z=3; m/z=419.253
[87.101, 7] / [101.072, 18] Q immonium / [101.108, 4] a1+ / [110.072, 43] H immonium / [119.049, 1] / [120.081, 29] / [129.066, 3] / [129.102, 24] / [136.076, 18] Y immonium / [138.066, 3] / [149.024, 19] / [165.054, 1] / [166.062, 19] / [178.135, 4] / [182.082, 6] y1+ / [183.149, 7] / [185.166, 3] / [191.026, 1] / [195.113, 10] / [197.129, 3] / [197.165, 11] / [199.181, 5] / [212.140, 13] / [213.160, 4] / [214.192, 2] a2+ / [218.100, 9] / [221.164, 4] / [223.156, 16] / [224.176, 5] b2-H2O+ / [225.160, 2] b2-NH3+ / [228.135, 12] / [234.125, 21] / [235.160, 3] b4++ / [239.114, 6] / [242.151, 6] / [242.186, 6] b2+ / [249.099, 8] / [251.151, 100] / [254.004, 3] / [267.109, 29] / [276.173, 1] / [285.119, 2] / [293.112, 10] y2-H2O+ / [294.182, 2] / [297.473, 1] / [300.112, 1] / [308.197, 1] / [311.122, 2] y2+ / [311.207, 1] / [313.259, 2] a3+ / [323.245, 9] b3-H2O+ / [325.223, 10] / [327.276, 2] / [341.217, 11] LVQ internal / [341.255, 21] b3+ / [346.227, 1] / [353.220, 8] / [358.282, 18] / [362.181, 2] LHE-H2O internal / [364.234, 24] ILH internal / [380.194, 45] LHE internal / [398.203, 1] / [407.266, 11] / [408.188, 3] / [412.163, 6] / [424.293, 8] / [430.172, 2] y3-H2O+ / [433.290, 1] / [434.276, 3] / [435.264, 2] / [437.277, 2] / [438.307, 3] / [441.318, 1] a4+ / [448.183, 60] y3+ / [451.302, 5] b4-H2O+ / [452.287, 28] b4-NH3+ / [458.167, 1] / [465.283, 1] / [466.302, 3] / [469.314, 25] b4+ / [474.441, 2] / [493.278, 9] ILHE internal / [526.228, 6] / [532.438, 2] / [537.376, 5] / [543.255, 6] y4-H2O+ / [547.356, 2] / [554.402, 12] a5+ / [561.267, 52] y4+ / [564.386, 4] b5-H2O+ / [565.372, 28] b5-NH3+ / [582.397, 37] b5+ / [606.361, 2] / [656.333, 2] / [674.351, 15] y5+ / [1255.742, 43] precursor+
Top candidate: KLVQLILHEY, 99%
Modifications: none | Intensity explained: 53% | Cleavages seen: 8 of 9 | From protein: Developmentally-regulated GTP-binding protein 2 (DRG2, P55039)

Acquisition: Origin (species): Homo sapiens. Sample details: extract: MHC class I immunoprecipitated peptides. Note that the peptides were measured with no protease digestion. Instrument | orbitrap.